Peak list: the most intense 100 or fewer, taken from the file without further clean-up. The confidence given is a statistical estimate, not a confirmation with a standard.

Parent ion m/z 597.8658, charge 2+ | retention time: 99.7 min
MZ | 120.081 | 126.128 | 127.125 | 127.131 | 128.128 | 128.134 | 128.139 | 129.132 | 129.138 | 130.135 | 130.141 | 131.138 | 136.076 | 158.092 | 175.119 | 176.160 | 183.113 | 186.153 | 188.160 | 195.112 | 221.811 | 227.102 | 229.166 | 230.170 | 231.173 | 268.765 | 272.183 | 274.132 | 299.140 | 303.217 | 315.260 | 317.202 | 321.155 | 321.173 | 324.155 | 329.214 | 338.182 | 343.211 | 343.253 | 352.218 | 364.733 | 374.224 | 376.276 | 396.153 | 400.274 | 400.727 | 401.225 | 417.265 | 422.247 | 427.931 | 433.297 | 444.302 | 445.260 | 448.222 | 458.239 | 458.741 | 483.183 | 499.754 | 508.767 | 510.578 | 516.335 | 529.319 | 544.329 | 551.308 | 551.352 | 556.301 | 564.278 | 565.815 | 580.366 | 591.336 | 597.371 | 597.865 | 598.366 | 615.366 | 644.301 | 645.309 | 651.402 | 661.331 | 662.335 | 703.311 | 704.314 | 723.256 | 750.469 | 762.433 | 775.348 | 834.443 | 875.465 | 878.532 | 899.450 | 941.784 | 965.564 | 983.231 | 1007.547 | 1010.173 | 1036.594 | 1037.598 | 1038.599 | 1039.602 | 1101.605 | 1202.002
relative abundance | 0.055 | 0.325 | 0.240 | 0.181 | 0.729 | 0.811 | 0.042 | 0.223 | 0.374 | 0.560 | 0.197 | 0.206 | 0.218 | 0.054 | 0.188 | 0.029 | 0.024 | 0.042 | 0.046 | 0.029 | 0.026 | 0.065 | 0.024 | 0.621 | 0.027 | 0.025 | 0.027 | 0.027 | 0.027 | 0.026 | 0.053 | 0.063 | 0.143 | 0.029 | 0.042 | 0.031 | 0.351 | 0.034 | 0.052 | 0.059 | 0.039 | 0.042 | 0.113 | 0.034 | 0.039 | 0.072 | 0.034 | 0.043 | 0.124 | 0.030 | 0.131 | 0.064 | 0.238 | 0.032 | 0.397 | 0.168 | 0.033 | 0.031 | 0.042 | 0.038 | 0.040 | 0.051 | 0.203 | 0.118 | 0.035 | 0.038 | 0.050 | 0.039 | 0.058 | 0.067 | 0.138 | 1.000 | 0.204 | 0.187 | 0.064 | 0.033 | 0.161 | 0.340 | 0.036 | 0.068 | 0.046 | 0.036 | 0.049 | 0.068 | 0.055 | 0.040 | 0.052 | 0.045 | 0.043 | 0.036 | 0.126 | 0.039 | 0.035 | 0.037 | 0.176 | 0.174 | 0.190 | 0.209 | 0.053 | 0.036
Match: (+229.16)-SGAVAFGK(+229.16) - 99%
Modifications: a TMT 6/10/11-plex tag on the N-terminus and a TMT 6/10/11-plex tag on K8 | Theoretical neutral mass: 1193.7174 Da | Matched intensity: 58% | Bonds covered: 7 of 7 | Source protein: Delta-1-pyrroline-5-carboxylate synthase (ALDH18A1, P54886) | Taxon: Homo sapiens | Neutral mass: 1193.717 Da | Peptide ends: one end was not made by the enzyme | Order taken from the database: none
Peaks accounted for: F immonium (120.081) | tag reporter (126.128) | tag reporter (127.125) | tag reporter (127.131) | tag reporter (128.128) | tag reporter (128.134) | tag reporter (128.139) | tag reporter (129.132) | tag reporter (129.138) | tag reporter (130.135) | tag reporter (130.141) | tag reporter (131.138) | cleaved tag (230.170) | cleaved tag 13C (231.173) | b(1) (317.202) | b(2) (374.224) | y(1) (376.276) | a(3) (417.265) | y(2) (433.297) | b(3) (445.260) | a(4) (516.335) | b(4) (544.329) | y(3) (580.366) | parent(2+) (597.865) | parent(2+) 13C (598.366) | b(5) (615.366) | y(4) (651.402) | y(5) (750.469) | b(6) (762.433) | y(7) (878.532)

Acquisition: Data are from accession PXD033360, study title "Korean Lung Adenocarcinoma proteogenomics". Organism(s): Homo sapiens. The sample: material: lung tissue; clinical group: never-smoker lung adenocarcinoma without EGFR or ALK alteration; extract: tryptic peptides, high-pH reversed-phase fraction, global proteome; fraction: 12. The proteins were cleaved with trypsin. Fragmentation by HCD; spectra measured on Q Exactive.